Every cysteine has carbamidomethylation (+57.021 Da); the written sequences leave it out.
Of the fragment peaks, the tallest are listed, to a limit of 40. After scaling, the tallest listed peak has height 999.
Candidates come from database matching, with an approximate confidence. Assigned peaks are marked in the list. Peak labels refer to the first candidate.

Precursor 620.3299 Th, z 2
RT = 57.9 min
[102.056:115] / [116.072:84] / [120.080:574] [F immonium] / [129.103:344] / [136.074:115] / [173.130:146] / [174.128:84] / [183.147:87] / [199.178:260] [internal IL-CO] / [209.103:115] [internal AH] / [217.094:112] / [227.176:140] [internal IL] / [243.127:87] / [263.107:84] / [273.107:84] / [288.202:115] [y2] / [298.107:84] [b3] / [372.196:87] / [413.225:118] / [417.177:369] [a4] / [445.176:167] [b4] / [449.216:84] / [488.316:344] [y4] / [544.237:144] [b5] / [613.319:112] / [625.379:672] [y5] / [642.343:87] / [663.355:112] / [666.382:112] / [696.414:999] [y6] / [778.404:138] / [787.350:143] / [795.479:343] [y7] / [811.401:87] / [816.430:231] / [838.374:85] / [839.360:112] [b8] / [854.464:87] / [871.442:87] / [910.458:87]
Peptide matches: {"(-17.03)-QADFVAHSILR": 0.99}
Monoisotopic mass: 1238.6408 Da | Precursor error: +3.6 ppm | Share of listed intensity explained: 60% | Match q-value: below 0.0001 | Neutral mass: 1238.645 Da

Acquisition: Species: Cyprinus carpio. Protease for the digest: trypsin. Instrument | TripleTOF 5600.